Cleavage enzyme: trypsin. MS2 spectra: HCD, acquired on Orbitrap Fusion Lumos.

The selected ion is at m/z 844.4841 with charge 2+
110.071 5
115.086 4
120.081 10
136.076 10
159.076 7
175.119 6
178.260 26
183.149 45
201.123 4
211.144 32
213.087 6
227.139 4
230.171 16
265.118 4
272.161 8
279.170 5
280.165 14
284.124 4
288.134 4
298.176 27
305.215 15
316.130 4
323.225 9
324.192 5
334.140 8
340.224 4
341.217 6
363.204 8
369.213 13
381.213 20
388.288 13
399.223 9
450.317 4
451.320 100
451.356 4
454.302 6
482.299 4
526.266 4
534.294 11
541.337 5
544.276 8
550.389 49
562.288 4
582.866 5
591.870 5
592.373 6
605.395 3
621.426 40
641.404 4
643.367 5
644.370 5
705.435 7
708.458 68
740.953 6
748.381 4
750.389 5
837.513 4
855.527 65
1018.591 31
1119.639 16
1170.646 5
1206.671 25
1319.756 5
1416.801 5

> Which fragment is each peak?
imm. F	120.08
imm. Y	136.08
b2	159.08
LP-CO internal	183.15
LS internal	201.12
LP internal	211.14
TY internal	265.12
b3	272.16
PLS-H2O internal	280.17
PLS internal	298.18
whole tag	305.22
a4	341.22
b4	369.21
PLST internal	399.22
y1	451.32
a5	454.30
b5	482.30
y2	550.39
PLSTY internal	562.29
y3	621.43
y4	708.46
y5-H2O	837.51
y5	855.53
y6	1018.59
y7	1119.64
y8	1206.67
y9	1319.76
y10	1416.80

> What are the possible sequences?
TGLPLSTYFSAVK[TMTpro] (probable, 85%); or TGLPISTYFSAVK[TMTpro] (outside chance, 15%)
The sequence fits with Ile and with Leu.

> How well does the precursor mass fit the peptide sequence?
Compared with the calculated m/z (844.4831), the error amounts to +1.1 ppm.

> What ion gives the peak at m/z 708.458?
The identity of the m/z 708.458 peak is y4: the last 4 residues (SAVK), charge 1+.

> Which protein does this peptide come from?
Glycerol kinase 2 (Gk2, Q9WU65), residues 141 to 153; it is shared, with other genes numbering 2.